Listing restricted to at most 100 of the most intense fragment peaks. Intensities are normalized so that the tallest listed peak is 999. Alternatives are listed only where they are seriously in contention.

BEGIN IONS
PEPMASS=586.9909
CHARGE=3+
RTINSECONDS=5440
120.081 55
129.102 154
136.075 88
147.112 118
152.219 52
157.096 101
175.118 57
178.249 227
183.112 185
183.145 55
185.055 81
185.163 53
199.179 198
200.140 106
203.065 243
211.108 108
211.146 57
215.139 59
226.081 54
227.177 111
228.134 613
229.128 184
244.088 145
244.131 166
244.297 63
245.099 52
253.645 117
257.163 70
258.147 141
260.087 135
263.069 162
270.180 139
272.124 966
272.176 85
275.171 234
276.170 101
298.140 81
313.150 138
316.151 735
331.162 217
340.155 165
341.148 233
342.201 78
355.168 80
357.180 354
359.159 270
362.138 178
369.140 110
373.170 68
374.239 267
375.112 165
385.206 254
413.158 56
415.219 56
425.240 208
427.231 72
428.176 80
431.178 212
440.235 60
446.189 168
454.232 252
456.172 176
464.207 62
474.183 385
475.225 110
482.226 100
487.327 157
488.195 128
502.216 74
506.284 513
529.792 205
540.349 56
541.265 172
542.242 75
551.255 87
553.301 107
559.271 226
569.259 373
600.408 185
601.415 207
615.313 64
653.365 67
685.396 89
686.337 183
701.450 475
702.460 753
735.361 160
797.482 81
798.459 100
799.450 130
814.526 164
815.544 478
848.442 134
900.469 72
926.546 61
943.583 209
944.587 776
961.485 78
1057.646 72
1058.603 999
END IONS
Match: ILDM(ox)VIPLINDPHPR [90%]
Modifications: oxidation on M4 | Chemical formula: C79H131N21O22S | Calculated monoisotopic mass: 1757.9498 Da | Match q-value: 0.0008 | Measured neutral mass: 1757.951 Da
Assignments: 175.12 = y1, 199.18 = a2, 227.18 = b2, 253.65 = y4^2, 272.18 = y2, 342.20 = b3, 425.24 = b4-CH4SO, 506.28 = y4, 529.79 = y9^2, 735.36 = y6, 798.46 = b7, 848.44 = y7

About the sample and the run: The sample: organism: Saccharomyces cerevisiae. Digestion was done with trypsin. Fragmentation was carried out by HCD.